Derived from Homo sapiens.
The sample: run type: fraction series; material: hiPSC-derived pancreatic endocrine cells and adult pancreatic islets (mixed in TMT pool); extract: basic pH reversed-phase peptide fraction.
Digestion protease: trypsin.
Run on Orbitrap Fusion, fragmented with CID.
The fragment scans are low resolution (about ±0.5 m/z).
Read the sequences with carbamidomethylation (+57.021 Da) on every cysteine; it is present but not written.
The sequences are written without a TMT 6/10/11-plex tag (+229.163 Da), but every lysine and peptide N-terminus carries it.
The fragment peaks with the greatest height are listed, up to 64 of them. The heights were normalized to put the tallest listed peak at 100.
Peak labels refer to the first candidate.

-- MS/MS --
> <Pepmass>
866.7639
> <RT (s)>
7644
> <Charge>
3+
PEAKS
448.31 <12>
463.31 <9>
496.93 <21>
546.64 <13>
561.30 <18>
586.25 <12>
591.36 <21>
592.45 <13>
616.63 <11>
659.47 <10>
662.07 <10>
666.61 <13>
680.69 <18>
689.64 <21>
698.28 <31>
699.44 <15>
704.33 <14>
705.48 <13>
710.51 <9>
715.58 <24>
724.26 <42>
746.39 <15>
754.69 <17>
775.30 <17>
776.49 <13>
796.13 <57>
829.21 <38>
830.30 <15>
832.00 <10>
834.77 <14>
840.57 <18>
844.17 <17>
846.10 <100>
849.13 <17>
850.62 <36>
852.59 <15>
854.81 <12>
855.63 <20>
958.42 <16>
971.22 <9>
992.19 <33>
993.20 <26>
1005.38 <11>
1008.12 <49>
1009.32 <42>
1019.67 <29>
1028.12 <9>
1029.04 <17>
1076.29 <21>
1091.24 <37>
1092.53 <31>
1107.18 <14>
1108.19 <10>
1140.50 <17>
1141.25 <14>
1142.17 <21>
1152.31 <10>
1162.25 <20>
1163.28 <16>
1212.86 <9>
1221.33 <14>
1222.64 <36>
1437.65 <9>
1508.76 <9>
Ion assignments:
796.13 b12++
1008.12 y8+
829.21 b5+
1091.24 b7+
992.19 b6+
698.28 y6+
1019.67 b15++
993.20 b6+ M+1
689.64 b10++
1076.29 b16++
1162.25 b8+
561.30 y5+
844.17 y7-NH3+
1140.50 b17++
1163.28 b8+ M+1
746.39 b11++
830.30 b5+ M+1
699.44 y6+ M+1
1221.33 y10+
1107.18 y9+
586.25 b3+
1108.19 y9+ M+1
662.07 y11++
1212.86 b19++
Possible sequences:
#1 QLDENYVANTNVFYHIEGSR, confident
Calculated mass: 2597.2713 Da | Bond coverage: 14 of 19